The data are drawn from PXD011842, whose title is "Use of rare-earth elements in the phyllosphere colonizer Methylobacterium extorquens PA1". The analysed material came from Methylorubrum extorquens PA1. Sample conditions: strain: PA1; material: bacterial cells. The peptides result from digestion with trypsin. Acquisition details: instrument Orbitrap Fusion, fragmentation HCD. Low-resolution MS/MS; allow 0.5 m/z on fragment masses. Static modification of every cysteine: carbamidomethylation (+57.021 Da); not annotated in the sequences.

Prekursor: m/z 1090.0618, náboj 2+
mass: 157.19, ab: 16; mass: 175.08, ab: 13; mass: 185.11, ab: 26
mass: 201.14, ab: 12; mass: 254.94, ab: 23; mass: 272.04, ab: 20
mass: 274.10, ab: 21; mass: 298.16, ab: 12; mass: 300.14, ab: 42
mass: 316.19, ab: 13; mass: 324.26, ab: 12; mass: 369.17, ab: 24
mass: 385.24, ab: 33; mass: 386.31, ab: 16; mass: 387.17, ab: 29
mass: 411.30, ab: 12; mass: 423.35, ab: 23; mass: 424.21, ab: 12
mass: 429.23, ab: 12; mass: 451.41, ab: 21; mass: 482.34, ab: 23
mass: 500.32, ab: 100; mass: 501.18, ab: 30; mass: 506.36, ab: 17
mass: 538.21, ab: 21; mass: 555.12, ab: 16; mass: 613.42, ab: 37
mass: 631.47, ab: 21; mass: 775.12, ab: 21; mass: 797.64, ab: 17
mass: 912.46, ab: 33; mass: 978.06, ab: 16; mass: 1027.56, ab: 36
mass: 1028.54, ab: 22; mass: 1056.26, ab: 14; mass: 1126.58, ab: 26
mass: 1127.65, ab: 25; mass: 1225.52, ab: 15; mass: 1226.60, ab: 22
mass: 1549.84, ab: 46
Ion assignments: 175.08 (y1), 274.10 (y2), 506.36 (y4), 797.64 (y6), 912.46 (y7), 1027.56 (y8), 1126.58 (y9), 1225.52 (y10), 775.12 (y13++), 185.11 (b2), 300.14 (b3), 500.32 (b5), 631.47 (b6), 387.17 (y3-H2O), 482.34 (b5-H2O), 272.04 (a3), 385.24 (a4), 157.19 (a2 or y1-H2O), 613.42 (y10++ or b6-H2O), 501.18 (b5 iso1), 1028.54 (y8 iso1)
Possible sequences:
* ALDLSMPILVVDDYQTMVR (95%)
Calculated monoisotopic mass: 2178.1065 Da
Precursor mass error: +1.2 ppm
Intensity explained: 63%
Bonds covered: 12 of 18
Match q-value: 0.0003
Taxon: Methylorubrum extorquens
Observed mass: 2178.109 Da
Residues the ladder does not order: A1-L2, L4-S5, P7-L9, Y14-Q15, T16-M17